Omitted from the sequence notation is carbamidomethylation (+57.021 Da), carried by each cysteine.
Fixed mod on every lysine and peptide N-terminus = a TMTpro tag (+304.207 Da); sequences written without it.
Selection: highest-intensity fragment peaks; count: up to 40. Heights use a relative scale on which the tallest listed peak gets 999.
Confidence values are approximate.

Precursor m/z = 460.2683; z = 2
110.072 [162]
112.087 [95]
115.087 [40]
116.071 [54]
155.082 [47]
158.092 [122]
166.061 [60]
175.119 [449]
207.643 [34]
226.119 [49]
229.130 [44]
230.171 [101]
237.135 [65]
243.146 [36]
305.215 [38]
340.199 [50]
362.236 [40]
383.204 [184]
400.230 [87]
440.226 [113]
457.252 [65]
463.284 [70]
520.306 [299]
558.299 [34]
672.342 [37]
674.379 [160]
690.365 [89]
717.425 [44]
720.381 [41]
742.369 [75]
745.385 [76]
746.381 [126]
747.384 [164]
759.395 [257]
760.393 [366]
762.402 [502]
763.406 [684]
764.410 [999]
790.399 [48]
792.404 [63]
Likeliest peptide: GTGPGAR
Confidence in the match: 0.99
PTMs: only the fixed ones; Elemental formula: C32[13C]7H67N11[15N]2O12; Error: +1.4 ppm; Intensity explained: 30%; Bond coverage: 5 of 6; Observed mass: 918.522 Da; Residues whose order the peaks leave open: P4-G5
Ions assigned:
175.119	y1
520.306	b3
383.204	y4-NH3
674.379	b5
158.092	y1-NH3
440.226	y5-NH3
112.087	imm. R-NH3
400.230	y4
463.284	b2
457.252	y5
226.119	int(PGA)
229.130	y5++
362.236	b1
305.215	tag ion
558.299	y6

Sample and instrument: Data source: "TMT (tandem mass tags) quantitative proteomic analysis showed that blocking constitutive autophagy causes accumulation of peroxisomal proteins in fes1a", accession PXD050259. The material is from Arabidopsis thaliana. The sample: material: seedlings; medium: MS solid medium. The proteins underwent trypsin digestion. The mass spectrometer used was Q Exactive HF, with HCD as the fragmentation method.